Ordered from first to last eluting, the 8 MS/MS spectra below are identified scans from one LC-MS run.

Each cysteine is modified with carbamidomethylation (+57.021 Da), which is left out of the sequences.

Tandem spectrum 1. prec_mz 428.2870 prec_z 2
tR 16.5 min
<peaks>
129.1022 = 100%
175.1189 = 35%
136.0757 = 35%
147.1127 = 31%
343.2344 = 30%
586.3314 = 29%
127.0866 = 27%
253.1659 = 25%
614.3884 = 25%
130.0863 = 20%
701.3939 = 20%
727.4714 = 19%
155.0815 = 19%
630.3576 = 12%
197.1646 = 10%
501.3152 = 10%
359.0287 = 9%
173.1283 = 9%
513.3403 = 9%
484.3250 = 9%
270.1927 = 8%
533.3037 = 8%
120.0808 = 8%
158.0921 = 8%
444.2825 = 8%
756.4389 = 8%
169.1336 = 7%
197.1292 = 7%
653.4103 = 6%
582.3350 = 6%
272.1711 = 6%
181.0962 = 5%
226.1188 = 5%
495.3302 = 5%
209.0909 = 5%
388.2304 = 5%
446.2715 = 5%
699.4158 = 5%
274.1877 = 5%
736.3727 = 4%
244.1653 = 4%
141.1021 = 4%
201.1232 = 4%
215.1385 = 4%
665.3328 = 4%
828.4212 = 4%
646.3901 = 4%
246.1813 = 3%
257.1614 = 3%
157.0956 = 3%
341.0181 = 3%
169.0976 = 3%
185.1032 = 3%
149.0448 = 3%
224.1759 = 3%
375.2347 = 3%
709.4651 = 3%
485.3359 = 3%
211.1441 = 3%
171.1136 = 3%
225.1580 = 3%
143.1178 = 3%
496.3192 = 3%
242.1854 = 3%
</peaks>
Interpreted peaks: y1 +K = 147.1127, y2 +V = 246.1813, y3 +P = 343.2344, y4 +T = 444.2825, y6 +GI = 614.3884, y7 +L = 727.4714, b2 +KL = 242.1854, b5 +GIT = 513.3403, b7 +PV = 709.4651, y1-H2O = 129.1022, y1-NH3 = 130.0863, b2-H2O = 224.1759, b2-NH3 = 225.1580, b5-H2O = 495.3302
Likeliest peptide: KLGITPVK (99%)
Order taken from the database: G3-I4

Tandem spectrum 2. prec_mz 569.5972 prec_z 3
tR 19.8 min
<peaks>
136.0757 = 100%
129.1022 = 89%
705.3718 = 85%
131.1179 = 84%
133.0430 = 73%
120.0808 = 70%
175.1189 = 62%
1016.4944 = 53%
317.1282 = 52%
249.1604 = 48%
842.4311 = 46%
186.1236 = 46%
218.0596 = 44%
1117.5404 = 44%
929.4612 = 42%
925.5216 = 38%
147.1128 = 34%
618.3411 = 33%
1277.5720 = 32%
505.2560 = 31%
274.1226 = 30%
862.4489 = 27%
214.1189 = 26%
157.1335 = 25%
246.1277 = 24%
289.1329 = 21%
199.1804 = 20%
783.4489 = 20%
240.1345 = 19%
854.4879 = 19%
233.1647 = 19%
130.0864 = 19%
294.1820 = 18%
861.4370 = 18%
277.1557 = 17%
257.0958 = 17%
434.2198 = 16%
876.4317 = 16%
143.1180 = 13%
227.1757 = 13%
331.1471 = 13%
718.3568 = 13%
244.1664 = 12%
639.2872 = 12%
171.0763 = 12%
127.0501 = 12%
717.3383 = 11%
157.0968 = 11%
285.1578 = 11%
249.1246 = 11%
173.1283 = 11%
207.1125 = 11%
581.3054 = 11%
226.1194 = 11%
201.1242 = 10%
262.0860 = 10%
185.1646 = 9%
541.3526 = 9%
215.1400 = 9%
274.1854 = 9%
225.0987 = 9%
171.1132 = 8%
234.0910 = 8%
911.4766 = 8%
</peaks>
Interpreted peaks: y1 +R = 175.1189, y2 +V = 274.1854, y3 +C = 434.2198, y4 +A = 505.2560, y5 +L = 618.3411, y6 +S = 705.3718, y7 +H = 842.4311, y8 +S = 929.4612, y9 +S = 1016.4944, y10 +T = 1117.5404, y11 +C = 1277.5720, y11++ = 639.2872, y13++ +GV = 717.3383, b2 +IC = 274.1226, b3 +G = 331.1471, a2 = 246.1277, internal CGV = 317.1282, imm(C(cam)) = 133.0430
Likeliest peptide: ICGVCTSSHSLACVR (99%)
Order taken from the database: I1-C2

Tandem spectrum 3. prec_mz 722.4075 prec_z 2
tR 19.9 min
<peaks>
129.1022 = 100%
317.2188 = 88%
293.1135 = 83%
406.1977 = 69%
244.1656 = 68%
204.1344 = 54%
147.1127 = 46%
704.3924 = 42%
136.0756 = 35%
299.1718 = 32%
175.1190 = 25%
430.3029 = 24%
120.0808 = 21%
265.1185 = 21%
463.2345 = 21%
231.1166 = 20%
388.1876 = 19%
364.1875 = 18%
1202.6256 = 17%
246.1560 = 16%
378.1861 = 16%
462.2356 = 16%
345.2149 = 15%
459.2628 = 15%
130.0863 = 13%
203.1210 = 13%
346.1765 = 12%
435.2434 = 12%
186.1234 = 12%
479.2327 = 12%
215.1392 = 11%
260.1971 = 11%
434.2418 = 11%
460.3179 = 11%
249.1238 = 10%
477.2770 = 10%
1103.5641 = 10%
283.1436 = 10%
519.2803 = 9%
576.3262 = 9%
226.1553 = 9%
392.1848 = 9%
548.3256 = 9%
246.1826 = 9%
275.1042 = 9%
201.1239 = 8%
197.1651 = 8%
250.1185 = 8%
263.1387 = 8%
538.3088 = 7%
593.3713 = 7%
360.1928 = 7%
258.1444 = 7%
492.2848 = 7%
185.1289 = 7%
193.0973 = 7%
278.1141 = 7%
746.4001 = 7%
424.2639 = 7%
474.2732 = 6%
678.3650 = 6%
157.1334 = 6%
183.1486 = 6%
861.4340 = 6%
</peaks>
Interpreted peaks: y1 +K = 147.1127, y4 +DKE = 519.2803, y6 +LN = 746.4001, y7 +D = 861.4340, y9 +EL = 1103.5641, y10 +V = 1202.6256, y1-H2O = 129.1022, y1-NH3 = 130.0863, y2-H2O = 258.1444, b10-NH3++ = 576.3262
Likeliest peptide: KIVELDLNDKEK (90%)
Order taken from the database: K1-I2, E4-L5, L7-N8, D9-E11

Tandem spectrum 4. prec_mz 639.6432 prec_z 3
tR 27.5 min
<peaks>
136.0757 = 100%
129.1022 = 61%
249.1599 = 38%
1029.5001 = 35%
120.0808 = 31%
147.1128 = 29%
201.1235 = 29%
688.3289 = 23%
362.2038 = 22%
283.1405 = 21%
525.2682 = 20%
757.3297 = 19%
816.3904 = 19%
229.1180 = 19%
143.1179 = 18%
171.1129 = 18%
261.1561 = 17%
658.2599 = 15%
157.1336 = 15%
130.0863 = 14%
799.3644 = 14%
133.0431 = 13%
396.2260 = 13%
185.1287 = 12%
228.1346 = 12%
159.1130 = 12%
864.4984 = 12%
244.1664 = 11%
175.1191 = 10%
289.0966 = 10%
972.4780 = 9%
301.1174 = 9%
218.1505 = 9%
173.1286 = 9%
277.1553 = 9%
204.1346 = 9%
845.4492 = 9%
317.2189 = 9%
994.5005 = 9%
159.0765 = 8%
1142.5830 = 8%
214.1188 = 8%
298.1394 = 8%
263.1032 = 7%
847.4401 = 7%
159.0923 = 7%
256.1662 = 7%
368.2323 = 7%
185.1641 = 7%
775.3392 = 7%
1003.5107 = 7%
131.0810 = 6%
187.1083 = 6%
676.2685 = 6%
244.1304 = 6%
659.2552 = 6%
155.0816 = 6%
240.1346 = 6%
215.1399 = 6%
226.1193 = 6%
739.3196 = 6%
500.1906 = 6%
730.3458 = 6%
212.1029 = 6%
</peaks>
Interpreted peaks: y1 +K = 147.1128, y2 +N = 261.1561, y2++ = 131.0810, y3 +T = 362.2038, y4 +Y = 525.2682, y5 +Y = 688.3289, y6 +Q = 816.3904, y8 +GV = 972.4780, y9 +G = 1029.5001, y10 +I = 1142.5830, b2 +GT = 159.0765, b7 = 676.2685, b8 +V = 775.3392, y1-H2O = 129.1022, y1-NH3 = 130.0863, y2-NH3 = 244.1304, y6-NH3 = 799.3644, b5-H2O = 500.1906, b7-H2O = 658.2599, b8-H2O = 757.3297, internal IG-CO = 143.1179, internal IG = 171.1129, internal TV-CO = 173.1286, internal TV = 201.1235, internal GGV = 214.1188, internal VQ = 228.1346, internal CQ = 289.0966, imm(C(cam)) = 133.0431, imm(Y) = 136.0757
Likeliest peptide: GTCQAGTVIGGVQYYTNK (99%)
Order taken from the database: G1-T2, C3-T7, G11-V12

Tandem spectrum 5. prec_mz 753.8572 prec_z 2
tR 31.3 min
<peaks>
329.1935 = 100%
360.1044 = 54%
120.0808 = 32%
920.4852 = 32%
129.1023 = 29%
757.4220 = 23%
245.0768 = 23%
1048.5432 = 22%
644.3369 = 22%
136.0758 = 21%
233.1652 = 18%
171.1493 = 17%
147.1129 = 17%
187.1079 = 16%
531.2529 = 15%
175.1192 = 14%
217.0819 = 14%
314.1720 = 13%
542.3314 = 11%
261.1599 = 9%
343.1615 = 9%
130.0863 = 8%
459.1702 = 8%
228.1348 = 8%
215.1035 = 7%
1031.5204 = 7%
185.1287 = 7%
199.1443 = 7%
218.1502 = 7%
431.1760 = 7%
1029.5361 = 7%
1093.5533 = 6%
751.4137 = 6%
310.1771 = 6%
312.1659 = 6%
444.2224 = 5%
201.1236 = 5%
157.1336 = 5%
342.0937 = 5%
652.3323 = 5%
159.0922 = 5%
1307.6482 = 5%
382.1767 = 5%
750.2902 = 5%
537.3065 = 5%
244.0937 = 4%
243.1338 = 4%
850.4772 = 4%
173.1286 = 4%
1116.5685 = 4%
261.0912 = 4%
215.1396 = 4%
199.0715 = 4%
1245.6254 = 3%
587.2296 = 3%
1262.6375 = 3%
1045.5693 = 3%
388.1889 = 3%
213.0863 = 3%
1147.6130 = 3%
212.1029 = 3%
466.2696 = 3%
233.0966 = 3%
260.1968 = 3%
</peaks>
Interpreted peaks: y1 +R = 175.1192, y3 +PG = 329.1935, y4 +D = 444.2224, y5 +S = 531.2529, y6 +L = 644.3369, y7 +L = 757.4220, y8 +Y = 920.4852, y9 +Q = 1048.5432, y10 +V = 1147.6130, y11 +D = 1262.6375, b2 +DE = 245.0768, b3 +D = 360.1044, b4 +V = 459.1702, b5 +Q = 587.2296, b6 +Y = 750.2902, y3-NH3 = 312.1659, y9-NH3 = 1031.5204, b3-H2O = 342.0937, a2 = 217.0819, a4 = 431.1760, internal LS-CO = 173.1286, internal DV-CO = 187.1079, internal LS = 201.1236, internal DP = 213.0863, internal DV = 215.1035, internal VQ = 228.1348, internal DVQ = 343.1615, imm(Y) = 136.0758
Likeliest peptide: DEDVQYLLSDPGR (99%)
Order taken from the database: D1-E2, P11-G12

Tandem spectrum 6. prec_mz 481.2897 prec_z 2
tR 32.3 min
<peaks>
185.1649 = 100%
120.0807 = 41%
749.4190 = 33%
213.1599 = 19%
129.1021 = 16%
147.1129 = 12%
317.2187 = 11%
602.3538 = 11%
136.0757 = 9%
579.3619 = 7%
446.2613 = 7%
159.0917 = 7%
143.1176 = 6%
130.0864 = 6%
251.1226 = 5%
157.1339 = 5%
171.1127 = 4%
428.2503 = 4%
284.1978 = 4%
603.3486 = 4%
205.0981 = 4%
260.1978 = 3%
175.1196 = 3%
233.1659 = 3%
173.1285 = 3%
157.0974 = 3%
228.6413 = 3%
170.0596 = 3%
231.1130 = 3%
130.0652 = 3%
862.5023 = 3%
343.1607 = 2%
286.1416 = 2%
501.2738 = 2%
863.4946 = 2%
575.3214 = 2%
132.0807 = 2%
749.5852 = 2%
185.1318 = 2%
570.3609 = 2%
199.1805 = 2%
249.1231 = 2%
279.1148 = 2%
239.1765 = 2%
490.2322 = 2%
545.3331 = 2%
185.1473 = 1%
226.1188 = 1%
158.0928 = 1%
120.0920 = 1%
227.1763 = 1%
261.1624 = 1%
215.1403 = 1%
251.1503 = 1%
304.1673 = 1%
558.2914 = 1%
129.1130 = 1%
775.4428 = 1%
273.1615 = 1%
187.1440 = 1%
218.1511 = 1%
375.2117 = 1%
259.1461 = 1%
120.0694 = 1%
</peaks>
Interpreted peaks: y1 +K = 147.1129, y2 +L = 260.1978, y3 +G = 317.2187, y4 +E = 446.2613, y5 +V = 545.3331, y6 +G = 602.3538, y7 +F = 749.4190, y7++ = 375.2117, y8 +I = 862.5023, b2 +VI = 213.1599, y1-H2O = 129.1021, y1-NH3 = 130.0864, y4-H2O = 428.2503, a2 = 185.1649, internal GL-CO = 143.1176, internal GV = 157.0974, internal GL = 171.1127, internal FG = 205.0981, internal IF-CO = 233.1659, internal IF = 261.1624, internal GVE = 286.1416, internal FGV = 304.1673, internal GVEG = 343.1607, imm(F) = 120.0807
Likeliest peptide: VIFGVEGLK (99%)
Order taken from the database: none

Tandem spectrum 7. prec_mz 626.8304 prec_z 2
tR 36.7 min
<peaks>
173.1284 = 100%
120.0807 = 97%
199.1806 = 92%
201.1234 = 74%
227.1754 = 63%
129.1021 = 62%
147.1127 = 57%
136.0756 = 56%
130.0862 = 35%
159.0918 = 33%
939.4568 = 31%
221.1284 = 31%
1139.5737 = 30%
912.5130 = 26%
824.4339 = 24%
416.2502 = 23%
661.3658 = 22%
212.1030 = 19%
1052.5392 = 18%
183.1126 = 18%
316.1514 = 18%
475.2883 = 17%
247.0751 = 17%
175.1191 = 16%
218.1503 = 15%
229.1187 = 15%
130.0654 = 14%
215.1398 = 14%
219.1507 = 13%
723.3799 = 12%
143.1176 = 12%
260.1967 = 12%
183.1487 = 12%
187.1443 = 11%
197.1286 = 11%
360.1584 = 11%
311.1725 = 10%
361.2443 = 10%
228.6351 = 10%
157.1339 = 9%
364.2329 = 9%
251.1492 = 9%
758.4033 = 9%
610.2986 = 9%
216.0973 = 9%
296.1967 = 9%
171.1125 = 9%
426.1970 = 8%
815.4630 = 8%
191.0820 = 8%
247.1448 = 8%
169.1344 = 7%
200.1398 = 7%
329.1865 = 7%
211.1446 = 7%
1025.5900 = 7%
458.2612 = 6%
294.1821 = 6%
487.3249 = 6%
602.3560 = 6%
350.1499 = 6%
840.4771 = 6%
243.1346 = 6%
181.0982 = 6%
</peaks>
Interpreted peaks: y1 +K = 147.1127, y2 +L = 260.1967, y3 +T = 361.2443, y4 +N = 475.2883, y5 +W = 661.3658, y6 +Y = 824.4339, y7 +D = 939.4568, y8 +L = 1052.5392, y9 +S = 1139.5737, b2 +IS = 201.1234, y1-H2O = 129.1021, y1-NH3 = 130.0862, y4-NH3 = 458.2612, b2-H2O = 183.1126, b3-H2O = 296.1967, a2 = 173.1284, internal TL-CO = 187.1443, internal TL-H2O = 197.1286, internal TL = 215.1398, internal NT = 216.0973, internal LD = 229.1187, internal SLD = 316.1514, internal YW = 350.1499, imm(Y) = 136.0756, imm(W) = 159.0918
Likeliest peptide: ISLDYWNTLK (99%)
Order taken from the database: none

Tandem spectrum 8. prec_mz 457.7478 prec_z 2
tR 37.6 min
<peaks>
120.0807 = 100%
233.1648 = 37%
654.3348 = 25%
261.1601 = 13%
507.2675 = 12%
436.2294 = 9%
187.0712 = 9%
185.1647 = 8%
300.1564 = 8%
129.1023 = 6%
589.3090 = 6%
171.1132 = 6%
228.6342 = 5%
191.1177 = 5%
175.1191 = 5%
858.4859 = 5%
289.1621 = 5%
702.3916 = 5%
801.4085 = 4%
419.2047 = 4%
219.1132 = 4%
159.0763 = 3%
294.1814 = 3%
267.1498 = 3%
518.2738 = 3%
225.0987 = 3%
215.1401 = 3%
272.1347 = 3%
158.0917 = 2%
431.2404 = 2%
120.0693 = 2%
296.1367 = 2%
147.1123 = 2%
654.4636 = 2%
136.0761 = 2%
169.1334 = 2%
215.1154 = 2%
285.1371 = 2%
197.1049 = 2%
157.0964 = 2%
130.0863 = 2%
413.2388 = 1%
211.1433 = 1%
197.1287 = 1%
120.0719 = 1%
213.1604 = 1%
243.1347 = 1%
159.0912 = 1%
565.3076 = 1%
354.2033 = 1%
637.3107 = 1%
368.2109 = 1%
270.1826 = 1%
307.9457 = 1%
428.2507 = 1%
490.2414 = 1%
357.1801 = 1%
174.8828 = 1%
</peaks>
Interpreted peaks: y1 +R = 175.1191, y3 +GG = 289.1621, y4 +F = 436.2294, y5 +A = 507.2675, y6 +F = 654.3348, y7 +F = 801.4085, b2 +LF = 261.1601, y1-NH3 = 158.0917, y2-NH3 = 215.1154, y3-NH3 = 272.1347, y4-NH3 = 419.2047, y5-NH3 = 490.2414, y6-NH3 = 637.3107, a2 = 233.1648, internal FA-CO = 191.1177, internal FA = 219.1132, imm(F) = 120.0807
Likeliest peptide: LFFAFGGR (99%)
Order taken from the database: none
Probably mixed in: IGELVGVLASHFK, 3+, precursor 457.27. Ions: y1 = 147.1123, b2 = 171.1132, y2 = 294.1814, b3 = 300.1564, b4 = 413.2388, y3 = 431.2404, y4 = 518.2738, y5 = 589.3090, y6 = 702.3916, y8 = 858.4859

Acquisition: The digesting enzyme was trypsin. Acquired on Q Exactive HF with HCD.